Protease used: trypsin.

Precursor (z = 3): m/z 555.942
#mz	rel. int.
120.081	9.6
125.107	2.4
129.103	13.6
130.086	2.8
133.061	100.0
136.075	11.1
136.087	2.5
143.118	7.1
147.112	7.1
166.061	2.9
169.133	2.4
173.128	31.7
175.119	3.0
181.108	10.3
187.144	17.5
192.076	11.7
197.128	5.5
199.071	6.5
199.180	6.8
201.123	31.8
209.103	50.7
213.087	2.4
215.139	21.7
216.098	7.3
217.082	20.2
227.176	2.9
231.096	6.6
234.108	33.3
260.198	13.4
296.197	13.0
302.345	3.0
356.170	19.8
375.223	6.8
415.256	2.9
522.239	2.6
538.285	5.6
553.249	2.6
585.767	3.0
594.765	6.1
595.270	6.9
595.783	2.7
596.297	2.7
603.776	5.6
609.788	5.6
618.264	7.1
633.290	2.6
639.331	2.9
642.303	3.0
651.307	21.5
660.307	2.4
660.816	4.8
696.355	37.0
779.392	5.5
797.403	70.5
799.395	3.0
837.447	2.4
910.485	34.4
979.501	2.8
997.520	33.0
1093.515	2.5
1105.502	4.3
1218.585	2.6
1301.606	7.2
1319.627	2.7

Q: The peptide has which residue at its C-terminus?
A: N, that is, asparagine.

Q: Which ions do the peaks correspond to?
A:
- y1 +N, 133.06
- y2 +T, 234.11
- b2 +AH, 209.10
- b3 +F, 356.17
- b5 +FD, 618.26
- b9, 1105.50
- b9 2+, 553.25
- b10 +L, 1218.59
- b10 2+, 609.79
- b11 +T, 1319.63
- b11 2+, 660.31
- y2-H2O, 216.10
- y2-NH3, 217.08
- b11-H2O, 1301.61
- b11-H2O 2+, 651.31
- a2, 181.11
- immonium F, 120.08

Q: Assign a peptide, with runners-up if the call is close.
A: AHFFDKETELTITN (0.99)
Another precursor seems to contribute: LSITGTYDLK/2 at m/z 555.81, with y1 147.11, b2 201.12, y2 260.20, y3 375.22, b4 415.26, y4 538.29, y5 639.33, y6 696.36, y7 797.40, y8 910.49, y9 997.52